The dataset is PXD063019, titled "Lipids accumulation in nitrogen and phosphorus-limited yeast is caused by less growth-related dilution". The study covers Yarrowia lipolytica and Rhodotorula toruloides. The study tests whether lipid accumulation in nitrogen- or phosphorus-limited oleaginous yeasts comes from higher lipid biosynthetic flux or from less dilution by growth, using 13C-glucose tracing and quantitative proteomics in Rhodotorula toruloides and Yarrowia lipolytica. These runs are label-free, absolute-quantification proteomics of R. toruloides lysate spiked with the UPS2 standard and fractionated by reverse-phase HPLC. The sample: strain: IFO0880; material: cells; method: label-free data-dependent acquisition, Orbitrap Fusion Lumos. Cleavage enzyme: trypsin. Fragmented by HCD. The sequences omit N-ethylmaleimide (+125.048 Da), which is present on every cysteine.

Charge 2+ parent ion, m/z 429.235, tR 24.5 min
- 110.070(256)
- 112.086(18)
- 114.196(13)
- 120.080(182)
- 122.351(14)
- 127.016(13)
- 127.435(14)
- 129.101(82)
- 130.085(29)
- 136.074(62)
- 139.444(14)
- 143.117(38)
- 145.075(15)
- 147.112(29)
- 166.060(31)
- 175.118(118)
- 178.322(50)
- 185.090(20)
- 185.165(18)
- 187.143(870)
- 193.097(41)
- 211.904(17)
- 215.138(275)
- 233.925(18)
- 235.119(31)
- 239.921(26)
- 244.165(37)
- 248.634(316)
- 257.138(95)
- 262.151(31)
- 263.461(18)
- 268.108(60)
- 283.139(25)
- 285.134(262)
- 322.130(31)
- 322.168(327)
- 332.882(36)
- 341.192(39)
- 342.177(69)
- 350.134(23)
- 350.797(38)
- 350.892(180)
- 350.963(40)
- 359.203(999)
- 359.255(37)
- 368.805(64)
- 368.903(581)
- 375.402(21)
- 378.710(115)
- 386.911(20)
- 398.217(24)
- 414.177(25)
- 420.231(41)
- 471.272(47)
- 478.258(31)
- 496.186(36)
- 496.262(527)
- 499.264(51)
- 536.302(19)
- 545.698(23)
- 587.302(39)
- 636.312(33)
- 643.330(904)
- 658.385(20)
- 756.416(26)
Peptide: TLFHPSR
Certainty: secure, 99%
Other contenders: none close
Mods: none
Formula: C39H60N12O10
Calculated mass: 856.4555 Da
Share of listed intensity explained: 74%
Bond coverage: 6 of 6
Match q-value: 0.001
Termini: one end was not made by the enzyme
Order not fixed by the main ion series: none
Explained peaks:
y1	175.118
y2	262.151
y3	359.203
y4	496.262
y4++	248.634
y5	643.330
y5++	322.168
y6	756.416
y6++	378.710
b2	215.138
b4	499.264
b6++	342.177
y3-H2O	341.192
a2	187.143
a4	471.272
parent-H2O++	420.231
int. PS	185.090
int. HP	235.119
int. FH-CO	257.138
int. FH	285.134
int. LFH	398.217
H immonium	110.070
R-NH3 immonium	112.086
F immonium	120.080